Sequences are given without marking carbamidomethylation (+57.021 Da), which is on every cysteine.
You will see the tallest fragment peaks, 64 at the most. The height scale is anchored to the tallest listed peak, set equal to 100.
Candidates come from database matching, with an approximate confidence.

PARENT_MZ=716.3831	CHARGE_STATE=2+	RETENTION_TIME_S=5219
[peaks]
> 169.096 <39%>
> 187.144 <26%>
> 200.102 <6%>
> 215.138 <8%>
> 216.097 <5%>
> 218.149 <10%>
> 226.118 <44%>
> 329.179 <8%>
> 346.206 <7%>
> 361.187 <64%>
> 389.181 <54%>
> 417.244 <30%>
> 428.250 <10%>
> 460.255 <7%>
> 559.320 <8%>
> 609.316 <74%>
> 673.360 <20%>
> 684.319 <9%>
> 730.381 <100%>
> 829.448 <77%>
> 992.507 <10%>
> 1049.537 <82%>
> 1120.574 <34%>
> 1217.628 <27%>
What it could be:
- LTPAGYVGNAAAQAK, 0.99
Elemental formula: C63H102N18O20
Calculated mass: 1430.7518 Da
Precursor error: -0.1 ppm
Bond coverage: 11 of 14
Source protein: Adenylosuccinate lyase (purB, Q9I0K9)
Protein's organism: Pseudomonas aeruginosa
Stretches of unproven order: L1-T2, A14-K15
Fragment annotation: 169.096 -> int PA, 187.144 -> a2, 200.102 -> int AQ, 215.138 -> b2, 218.149 -> y2, 226.118 -> int PAG, 329.179 -> y3-17, 346.206 -> y3, 389.181 -> int PAGY, 417.244 -> y4, 559.320 -> y6, 609.316 -> y13^2+, 673.360 -> y7, 730.381 -> y8, 829.448 -> y9, 992.507 -> y10, 1049.537 -> y11, 1120.574 -> y12, 1217.628 -> y13

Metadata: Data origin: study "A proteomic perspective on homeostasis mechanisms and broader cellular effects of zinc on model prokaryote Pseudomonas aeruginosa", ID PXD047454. The sample material stems from Pseudomonas aeruginosa PAO1. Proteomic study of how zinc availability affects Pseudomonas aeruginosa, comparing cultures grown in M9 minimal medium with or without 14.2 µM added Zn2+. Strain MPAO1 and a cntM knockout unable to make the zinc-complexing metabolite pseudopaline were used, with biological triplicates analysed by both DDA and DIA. Recorded for this sample: material: cells; medium: M9 minimal medium; time: 16 h (mid-log phase). Proteins were subjected to digestion with trypsin. The mass spectrometer was Q Exactive.